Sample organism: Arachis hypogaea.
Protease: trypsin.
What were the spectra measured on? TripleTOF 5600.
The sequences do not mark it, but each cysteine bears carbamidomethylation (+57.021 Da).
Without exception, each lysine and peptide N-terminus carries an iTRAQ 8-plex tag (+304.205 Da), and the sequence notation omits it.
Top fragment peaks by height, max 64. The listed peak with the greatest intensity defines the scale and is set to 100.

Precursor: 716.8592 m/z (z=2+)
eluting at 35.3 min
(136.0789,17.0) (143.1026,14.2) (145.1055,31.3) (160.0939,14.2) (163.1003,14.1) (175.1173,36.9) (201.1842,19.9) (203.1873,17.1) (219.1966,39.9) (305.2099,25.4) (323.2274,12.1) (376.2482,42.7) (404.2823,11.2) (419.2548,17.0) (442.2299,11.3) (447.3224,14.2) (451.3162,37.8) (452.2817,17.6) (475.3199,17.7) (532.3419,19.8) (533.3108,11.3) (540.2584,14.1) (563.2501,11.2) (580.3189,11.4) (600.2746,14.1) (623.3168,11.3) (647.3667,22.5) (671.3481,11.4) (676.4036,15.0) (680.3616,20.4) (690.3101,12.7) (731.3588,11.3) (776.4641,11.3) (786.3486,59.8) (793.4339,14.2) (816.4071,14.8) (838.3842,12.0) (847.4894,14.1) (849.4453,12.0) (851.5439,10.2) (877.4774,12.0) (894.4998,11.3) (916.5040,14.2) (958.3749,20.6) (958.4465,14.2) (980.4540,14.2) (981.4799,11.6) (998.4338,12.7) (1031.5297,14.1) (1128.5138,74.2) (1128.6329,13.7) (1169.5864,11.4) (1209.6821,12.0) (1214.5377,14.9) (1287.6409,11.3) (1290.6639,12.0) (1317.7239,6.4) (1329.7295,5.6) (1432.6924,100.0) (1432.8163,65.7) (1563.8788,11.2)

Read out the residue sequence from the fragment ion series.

The precursor ion at m/z 716.8592 carries charge 2+, so its neutral mass is 1431.704 Da.

y-ion series, C-terminus onward, starting at 19.018 (water plus a proton):
y1 175.1173: +156.0995 = R
y ion 600.2746: +425.1573 = unidentified residues
y ion 786.3486: +186.0740 = W
Last y ion to whole peptide (MH+): 646.36 = unidentified residues

b series read N-terminus first; origin at a proton (1.007):
b1 376.2482: +375.2409 = A with the terminal +304.21
b2 475.3199: +99.0717 = V
b3 532.3419: +57.0220 = G
b4 647.3667: +115.0248 = D

Sequence with mass gaps: AVGDW{425.1573}R.

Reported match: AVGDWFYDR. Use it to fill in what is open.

The gap of 425.1573 is FYD, calculated 425.159.
Calculated mass 1431.709 Da; observed 1431.704 Da.

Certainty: 99%
Fragment matches: {"y1": 175.1173, "cleaved tag": 305.2099, "b1": 376.2482, "a2": 447.3224, "b2": 475.3199, "b3": 532.3419, "y4": 600.2746, "b4": 647.3667, "y5": 786.3486}